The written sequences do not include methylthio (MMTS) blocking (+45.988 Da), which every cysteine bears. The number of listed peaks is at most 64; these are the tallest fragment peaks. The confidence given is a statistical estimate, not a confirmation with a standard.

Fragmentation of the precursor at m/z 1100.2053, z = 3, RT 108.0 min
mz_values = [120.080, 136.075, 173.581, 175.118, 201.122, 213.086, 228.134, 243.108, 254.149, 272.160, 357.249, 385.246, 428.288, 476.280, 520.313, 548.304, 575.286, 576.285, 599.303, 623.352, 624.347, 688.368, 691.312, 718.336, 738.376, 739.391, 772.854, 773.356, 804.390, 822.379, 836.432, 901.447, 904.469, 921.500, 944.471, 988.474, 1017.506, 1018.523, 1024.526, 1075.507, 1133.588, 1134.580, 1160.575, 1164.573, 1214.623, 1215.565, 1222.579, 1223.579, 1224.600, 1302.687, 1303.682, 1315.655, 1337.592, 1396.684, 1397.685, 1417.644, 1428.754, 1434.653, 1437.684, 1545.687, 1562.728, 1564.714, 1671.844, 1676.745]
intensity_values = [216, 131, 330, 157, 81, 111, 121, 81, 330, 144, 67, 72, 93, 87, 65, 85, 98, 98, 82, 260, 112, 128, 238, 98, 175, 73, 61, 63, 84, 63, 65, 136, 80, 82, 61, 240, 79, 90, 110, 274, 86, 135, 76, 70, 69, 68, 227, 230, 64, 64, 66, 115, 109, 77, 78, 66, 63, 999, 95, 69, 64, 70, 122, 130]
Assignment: GTLLYGTPTMFVDILNQPDFSSYDFTSIR
Est. probability: 0.99
Alternative assignments: n/a
Modifications: none
Elemental formula: C151H224N34O47S
Calculated monoisotopic mass: 3297.5904 Da
Precursor error: +1.1 ppm
Cleavages seen: 17 of 28
Species: Mus musculus
Observed mass: 3297.594 Da
Assignments:
120.080 imm. F
136.075 imm. Y
175.118 y1
201.122 internal SI
213.086 internal PD
228.134 internal LN
243.108 internal NQ
254.149 b3-18
272.160 b3
357.249 a4
385.246 b4
476.280 y4
520.313 a5
548.304 b5
576.285 internal PTMFV
623.352 y5
688.368 b7-18
691.312 internal PTMFVD
738.376 y6
772.854 y13-18^2+
773.356 y13-17^2+
901.447 y7
904.469 b9
988.474 y8
1017.506 b10-18
1075.507 y9
1164.573 b11-18
1222.579 y10
1223.579 y10 M+1
1337.592 y11
1396.684 b13
1397.685 b13 M+1
1417.644 y12-17
1434.653 y12
1545.687 y13-17
1562.728 y13
1676.745 y14

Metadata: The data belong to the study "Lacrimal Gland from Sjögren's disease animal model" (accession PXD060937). This sample is of Mus musculus origin. The study compares the lacrimal gland proteome of a mouse model of Sjögren's disease and aqueous-deficient dry eye with wild-type control mice. Lacrimal glands from 38-week-old male NOD-derived NOR/LtJ mice and age- and sex-matched BALB/c controls were analysed by label-free quantitative proteomics. Conditions of this sample: material: lacrimal gland; strain: NOR/LtJ (NOD-derived); health: Sjögren's disease model (dry eye); time: 38 weeks of age; extract: urea lysate, S-Trap tryptic digest. Peptides were produced with trypsin as the protease. Run on Orbitrap Fusion ETD, fragmented with HCD.